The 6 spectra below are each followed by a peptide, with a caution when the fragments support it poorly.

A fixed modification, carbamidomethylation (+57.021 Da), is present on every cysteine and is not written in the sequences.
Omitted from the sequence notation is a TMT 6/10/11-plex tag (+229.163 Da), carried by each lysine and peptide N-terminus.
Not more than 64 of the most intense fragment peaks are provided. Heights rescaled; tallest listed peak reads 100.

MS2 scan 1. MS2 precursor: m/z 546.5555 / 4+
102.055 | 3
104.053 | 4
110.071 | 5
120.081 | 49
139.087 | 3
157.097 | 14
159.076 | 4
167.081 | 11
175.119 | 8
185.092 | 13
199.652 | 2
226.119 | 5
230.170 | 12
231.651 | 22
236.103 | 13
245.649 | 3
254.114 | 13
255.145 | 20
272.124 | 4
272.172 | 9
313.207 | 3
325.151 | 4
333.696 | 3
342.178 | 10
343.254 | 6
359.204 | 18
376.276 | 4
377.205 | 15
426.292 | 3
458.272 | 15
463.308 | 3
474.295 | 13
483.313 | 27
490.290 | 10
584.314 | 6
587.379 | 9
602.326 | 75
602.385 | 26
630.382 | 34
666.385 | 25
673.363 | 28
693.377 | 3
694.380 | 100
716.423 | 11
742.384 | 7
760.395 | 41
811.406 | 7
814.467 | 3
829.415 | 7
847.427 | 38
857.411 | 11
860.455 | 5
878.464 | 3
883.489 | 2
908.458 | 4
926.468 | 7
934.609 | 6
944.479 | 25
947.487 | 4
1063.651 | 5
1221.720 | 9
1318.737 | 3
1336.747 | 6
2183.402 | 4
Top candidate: LMIEMDGTENKSK
Conf.: 90%
Calculated monoisotopic mass: 2182.1946 Da | Cleavages seen: 10 of 12 | Taxon: Homo sapiens | Residues the ladder does not order: G7-T8, N10-K11
Fragment matches: 102.06 = imm E, 104.05 = imm M, 230.17 = cleaved tag, 343.25 = b1+, 376.28 = y1+, 463.31 = y2+, 474.30 = b2+, 587.38 = b3+, 716.42 = b4+, 934.61 = y4+, 944.48 = b6-H2O+, 1063.65 = y5+, 1221.72 = y7+, 1318.74 = y8-H2O+, 1336.75 = y8+

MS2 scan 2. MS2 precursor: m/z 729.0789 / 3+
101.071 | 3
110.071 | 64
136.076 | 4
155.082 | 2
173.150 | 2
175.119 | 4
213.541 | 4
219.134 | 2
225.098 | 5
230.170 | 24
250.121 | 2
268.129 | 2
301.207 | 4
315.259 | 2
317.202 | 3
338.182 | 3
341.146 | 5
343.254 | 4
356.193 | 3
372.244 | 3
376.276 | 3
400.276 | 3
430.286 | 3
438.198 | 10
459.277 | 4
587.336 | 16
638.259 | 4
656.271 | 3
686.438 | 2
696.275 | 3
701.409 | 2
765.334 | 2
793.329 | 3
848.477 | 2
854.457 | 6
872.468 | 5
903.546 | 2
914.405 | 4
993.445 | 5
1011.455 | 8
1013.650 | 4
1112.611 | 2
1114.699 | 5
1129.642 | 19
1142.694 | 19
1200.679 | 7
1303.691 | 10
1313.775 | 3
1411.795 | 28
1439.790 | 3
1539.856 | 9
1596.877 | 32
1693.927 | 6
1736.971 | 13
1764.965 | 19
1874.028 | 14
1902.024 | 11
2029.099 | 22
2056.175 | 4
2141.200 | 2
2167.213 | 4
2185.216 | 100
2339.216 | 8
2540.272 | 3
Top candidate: AASQPTSLAPEKLREE
Conf.: 90%
Calculated monoisotopic mass: 2184.2156 Da | Cleavages seen: 8 of 15 | Taxon: Homo sapiens | Residues the ladder does not order: P5-S7, P10-E11, K12-E16
Fragment matches: 101.07 = imm Q, 230.17 = cleaved tag, 301.21 = b1+, 372.24 = b2+, 459.28 = b3+, 587.34 = b4+, 854.46 = b7-H2O+, 872.47 = b7+, 903.55 = y5+, 1112.61 = y7-NH3+, 1129.64 = y7+, 1200.68 = y8+, 2185.22 = parent+

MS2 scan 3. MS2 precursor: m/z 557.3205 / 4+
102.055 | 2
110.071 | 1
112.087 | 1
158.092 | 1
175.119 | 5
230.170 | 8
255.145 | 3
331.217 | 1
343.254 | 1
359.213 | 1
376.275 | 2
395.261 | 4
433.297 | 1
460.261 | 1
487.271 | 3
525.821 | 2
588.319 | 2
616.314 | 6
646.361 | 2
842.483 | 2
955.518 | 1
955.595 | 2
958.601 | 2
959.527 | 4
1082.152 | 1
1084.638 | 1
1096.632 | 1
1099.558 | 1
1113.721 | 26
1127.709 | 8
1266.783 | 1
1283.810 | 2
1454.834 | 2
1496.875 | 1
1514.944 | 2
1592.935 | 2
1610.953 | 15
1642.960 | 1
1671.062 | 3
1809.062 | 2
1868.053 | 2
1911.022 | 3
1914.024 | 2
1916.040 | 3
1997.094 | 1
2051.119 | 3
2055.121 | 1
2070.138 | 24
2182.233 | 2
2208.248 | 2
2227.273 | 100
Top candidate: EQEPTERPLKGIQSR
Conf.: 90%
Calculated monoisotopic mass: 2225.2534 Da | Cleavages seen: 6 of 14 | Taxon: Homo sapiens | Residues the ladder does not order: P4-E6, P8-S14
Fragment matches: 102.06 = imm E, 112.09 = imm R-NH3, 158.09 = y1-NH3+, 175.12 = y1+, 230.17 = cleaved tag, 331.22 = a1+, 359.21 = b1+, 487.27 = b2+, 588.32 = a3+, 616.31 = b3+, 1099.56 = b7+, 1127.71 = y8+, 1266.78 = y9-NH3+, 1283.81 = y9+, 1496.88 = y11-NH3+, 1592.94 = y12-H2O+, 1610.95 = y12+, 1868.05 = y14+

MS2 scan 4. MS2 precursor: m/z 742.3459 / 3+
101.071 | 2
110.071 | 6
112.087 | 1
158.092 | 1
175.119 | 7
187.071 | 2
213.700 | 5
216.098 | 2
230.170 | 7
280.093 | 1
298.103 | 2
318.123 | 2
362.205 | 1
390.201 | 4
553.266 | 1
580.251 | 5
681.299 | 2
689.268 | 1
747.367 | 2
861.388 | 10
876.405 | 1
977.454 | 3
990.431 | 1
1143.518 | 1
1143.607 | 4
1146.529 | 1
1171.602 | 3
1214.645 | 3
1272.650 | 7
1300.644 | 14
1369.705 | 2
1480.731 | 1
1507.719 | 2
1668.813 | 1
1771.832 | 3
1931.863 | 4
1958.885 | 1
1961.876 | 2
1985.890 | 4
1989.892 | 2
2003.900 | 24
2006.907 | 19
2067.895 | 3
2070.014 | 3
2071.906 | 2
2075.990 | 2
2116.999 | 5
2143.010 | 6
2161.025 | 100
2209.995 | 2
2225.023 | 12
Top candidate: CYTCKEPM(ox)TSASCR
Conf.: 90%
Calculated monoisotopic mass: 2224.0151 Da | Cleavages seen: 7 of 13 | Taxon: Homo sapiens | Residues the ladder does not order: T3-K5, P7-M8, S10-C13
Fragment matches: 112.09 = imm R-NH3, 158.09 = y1-NH3+, 175.12 = y1+, 230.17 = cleaved tag, 318.12 = y2-NH3+, 362.21 = a1+, 390.20 = b1+, 553.27 = b2+, 580.25 = y5+, 681.30 = y6+, 861.39 = y8-CH4SO+, 990.43 = y9-CH4SO+, 1143.61 = a5+, 1171.60 = b5+, 1272.65 = a6+, 1300.64 = b6+, 1480.73 = b8-CH4SO+, 1507.72 = y11-CH4SO+, 1668.81 = b10-CH4SO+, 1771.83 = y13-CH4SO+, 2225.02 = parent+

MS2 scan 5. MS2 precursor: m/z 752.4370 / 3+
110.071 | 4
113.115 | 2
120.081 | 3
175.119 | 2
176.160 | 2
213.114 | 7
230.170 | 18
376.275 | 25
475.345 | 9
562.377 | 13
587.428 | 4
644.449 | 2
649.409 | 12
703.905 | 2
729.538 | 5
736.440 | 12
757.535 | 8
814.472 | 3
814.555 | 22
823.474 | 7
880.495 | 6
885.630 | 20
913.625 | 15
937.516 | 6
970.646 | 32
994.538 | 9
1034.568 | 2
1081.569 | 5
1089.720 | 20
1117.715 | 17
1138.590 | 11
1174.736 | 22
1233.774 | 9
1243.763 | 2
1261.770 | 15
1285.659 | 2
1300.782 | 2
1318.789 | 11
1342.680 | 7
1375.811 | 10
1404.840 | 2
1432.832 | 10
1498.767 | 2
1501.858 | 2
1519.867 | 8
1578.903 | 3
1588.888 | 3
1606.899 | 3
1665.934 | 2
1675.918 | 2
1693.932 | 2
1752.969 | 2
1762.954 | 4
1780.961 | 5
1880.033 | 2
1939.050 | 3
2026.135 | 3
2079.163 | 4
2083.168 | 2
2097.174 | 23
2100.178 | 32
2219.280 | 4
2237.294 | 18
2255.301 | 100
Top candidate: TMKM(ox)IHFRSSSVK
Conf.: 50%
Lower-ranked matches: TM(ox)KMIHFRSSSVK, probability 40%
Positional isomers that this scan does not fully resolve.
Taxon: Homo sapiens
Fragment matches (top candidate): 110.07 = imm H, 120.08 = imm F, 230.17 = cleaved tag, 376.28 = y1+, 475.35 = y2+, 562.38 = y3+, 649.41 = y4+, 736.44 = y5+, 1501.86 = b8-H2O+, 1519.87 = b8+, 1578.90 = a9+, 1588.89 = b9-H2O+, 1606.90 = b9+, 1665.93 = a10+, 1675.92 = b10-H2O+, 1693.93 = b10+, 1752.97 = a11+, 1762.95 = b11-H2O+, 1780.96 = b11+, 1880.03 = b12+, 2255.30 = parent+

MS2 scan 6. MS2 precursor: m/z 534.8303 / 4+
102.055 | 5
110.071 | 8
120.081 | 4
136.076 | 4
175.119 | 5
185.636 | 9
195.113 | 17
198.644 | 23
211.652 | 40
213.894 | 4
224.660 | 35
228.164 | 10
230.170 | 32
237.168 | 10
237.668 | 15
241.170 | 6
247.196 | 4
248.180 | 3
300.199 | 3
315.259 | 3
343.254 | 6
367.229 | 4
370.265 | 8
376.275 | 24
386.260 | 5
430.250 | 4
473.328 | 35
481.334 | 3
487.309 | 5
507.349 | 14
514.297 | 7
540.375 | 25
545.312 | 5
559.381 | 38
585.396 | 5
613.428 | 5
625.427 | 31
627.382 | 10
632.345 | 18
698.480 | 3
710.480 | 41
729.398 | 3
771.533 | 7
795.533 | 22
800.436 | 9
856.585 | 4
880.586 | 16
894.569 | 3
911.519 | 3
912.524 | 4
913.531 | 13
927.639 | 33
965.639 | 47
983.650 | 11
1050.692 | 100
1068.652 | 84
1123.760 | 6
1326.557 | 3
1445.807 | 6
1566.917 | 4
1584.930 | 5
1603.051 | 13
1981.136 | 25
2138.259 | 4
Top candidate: SSLDPAVNPVPKPK
Conf.: 90%
Calculated monoisotopic mass: 2135.2923 Da | Cleavages seen: 7 of 13 | Taxon: Homo sapiens | Residues the ladder does not order: S1-D4, V7-N8, P9-V10, P11-K12
Fragment matches: 230.17 = cleaved tag, 237.17 = y2++, 376.28 = y1+, 473.33 = y2+, 632.35 = b4+, 729.40 = b5+, 800.44 = b6+, 927.64 = y4+, 1068.65 = parent++, 1123.76 = y6+

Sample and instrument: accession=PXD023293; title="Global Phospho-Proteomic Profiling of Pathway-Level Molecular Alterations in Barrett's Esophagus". This one is from Homo sapiens. Proteins were cut into peptides with trypsin. Acquisition was done on Q Exactive HF-X. Processing: isotope clusters collapsed and converted to charge 1; other peaks left as measured.